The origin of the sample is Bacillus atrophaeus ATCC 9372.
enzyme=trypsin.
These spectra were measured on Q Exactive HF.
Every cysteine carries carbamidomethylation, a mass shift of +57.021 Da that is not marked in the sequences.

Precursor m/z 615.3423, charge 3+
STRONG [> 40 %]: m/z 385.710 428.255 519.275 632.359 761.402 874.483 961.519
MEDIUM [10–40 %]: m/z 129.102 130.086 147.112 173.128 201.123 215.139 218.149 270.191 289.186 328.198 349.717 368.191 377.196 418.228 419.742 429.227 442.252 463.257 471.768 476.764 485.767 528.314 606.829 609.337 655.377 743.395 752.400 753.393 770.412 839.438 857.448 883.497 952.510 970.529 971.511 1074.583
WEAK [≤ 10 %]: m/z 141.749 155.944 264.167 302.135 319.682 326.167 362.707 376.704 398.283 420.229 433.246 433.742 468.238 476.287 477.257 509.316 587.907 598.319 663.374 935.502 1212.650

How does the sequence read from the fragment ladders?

The 3+ precursor ion, m/z 615.3423, has neutral mass 1843.005 Da.

y series from the C-terminal end, starting value H2O + H+ (19.018):
y1 147.112: +128.094 = K
y2 218.149: +71.037 = A
y3 289.186: +71.037 = A
y4 418.228: +129.042 = E
y5 519.275: +101.047 = T
y6 632.359: +113.084 = L/I
y7 761.402: +129.043 = E
y8 874.483: +113.081 = L/I
y9 961.519: +87.036 = S
Delta mass, final y ion to intact peptide (MH+): 882.49 = unidentified residues

b ladder, starting at 1.007 for a proton, read from the N-terminus:
b2 270.191: +269.184 = a gap consistent with L/I + R
b3 398.283: +128.092 = K
b ion 770.412: +372.129 = unidentified residues
b ion 883.497: +113.085 = L/I
b ion 970.529: +87.032 = S
b ion 1212.650: +242.121 = a gap consistent with E + L/I, or K + N, or N + Q

Sequence with mass gaps: [269.184]K[372.129]LSLELTEAAK. Leu and Ile weigh the same, so both are written L.

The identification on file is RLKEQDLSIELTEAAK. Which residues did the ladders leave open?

RL weighs 269.185, for the gap of 269.184.
EQD weighs 372.128, for the gap of 372.129.
The whole peptide comes to 1843.005 Da, against 1843.005 measured.

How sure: 99%
Assigned peaks: 129.102 y1-H2O, 130.086 y1-NH3, 147.112 y1, 201.123 y2-NH3, 215.139 int. LT, 218.149 y2, 264.167 b4^2+, 270.191 b2, 289.186 y3, 302.135 int. TEA, 319.682 b5-NH3^2+, 328.198 b5^2+, 376.704 b6-H2O^2+, 377.196 b6-NH3^2+, 385.710 b6^2+, 398.283 b3, 418.228 y4, 433.246 b7-H2O^2+, 433.742 b7-NH3^2+, 442.252 b7^2+, 476.764 b8-H2O^2+, 477.257 b8-NH3^2+, 485.767 b8^2+, 509.316 b4-H2O, 519.275 y5, 598.319 b10-NH3^2+, 606.829 b10^2+, 609.337 parent-H2O^3+, 632.359 y6, 663.374 b11^2+, 743.395 y7-H2O, 752.400 b6-H2O, 753.393 b6-NH3, 761.402 y7, 770.412 b6, 874.483 y8, 883.497 b7, 952.510 b8-H2O, 961.519 y9, 970.529 b8, 1212.650 b10